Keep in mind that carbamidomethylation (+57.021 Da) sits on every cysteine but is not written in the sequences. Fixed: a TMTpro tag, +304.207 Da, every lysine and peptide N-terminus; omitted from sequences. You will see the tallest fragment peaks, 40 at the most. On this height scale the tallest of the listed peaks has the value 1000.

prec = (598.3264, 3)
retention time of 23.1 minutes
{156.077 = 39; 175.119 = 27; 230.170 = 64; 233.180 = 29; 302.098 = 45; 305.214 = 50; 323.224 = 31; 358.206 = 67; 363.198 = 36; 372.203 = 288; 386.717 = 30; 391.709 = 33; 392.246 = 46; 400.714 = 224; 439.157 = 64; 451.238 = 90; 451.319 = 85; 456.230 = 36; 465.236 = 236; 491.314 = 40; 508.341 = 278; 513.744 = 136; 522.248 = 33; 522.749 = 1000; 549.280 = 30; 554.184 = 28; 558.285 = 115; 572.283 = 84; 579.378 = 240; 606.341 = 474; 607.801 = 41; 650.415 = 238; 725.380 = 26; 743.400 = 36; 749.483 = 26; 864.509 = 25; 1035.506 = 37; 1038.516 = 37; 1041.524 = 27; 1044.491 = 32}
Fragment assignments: 451.319: y1 +K | 508.341: y2 +G | 579.378: y3 +A | 650.415: y4 +A | 749.483: y5 +V | 864.509: y6 +D | 392.246: b1 +S | 491.314: b2 +V | 606.341: b3 +D | 743.400: b4 +H | 372.203: b4++ | 400.714: b5++ +G | 465.236: b6++ +E | 1044.491: b7 +D | 522.749: b7++ | 572.283: b8++ +V | 607.801: b9++ +A | 363.198: b4-H2O++ | 391.709: b5-H2O++ | 456.230: b6-H2O++ | 513.744: b7-H2O++ | 302.098: GED internal | 439.157: DHGE internal | 305.214: intact tag
Peptide: SVDHGEDVAAGK - 99%
Chemical formula: C64[13C]14H127N17[15N]4O26; Precursor error: -2.1 ppm; Matched intensity: 84%; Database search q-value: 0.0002; Protein's organism: Rattus norvegicus; Order not shown by the fragments: none

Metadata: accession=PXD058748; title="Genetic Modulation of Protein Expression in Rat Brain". Sample origin: Rattus norvegicus. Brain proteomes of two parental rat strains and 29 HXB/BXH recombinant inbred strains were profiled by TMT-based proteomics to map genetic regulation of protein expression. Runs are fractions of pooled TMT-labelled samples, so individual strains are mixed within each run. Recorded for this sample: material: whole brain. Protease for the digest: trypsin. Spectra from Orbitrap Fusion, fragmentation method HCD.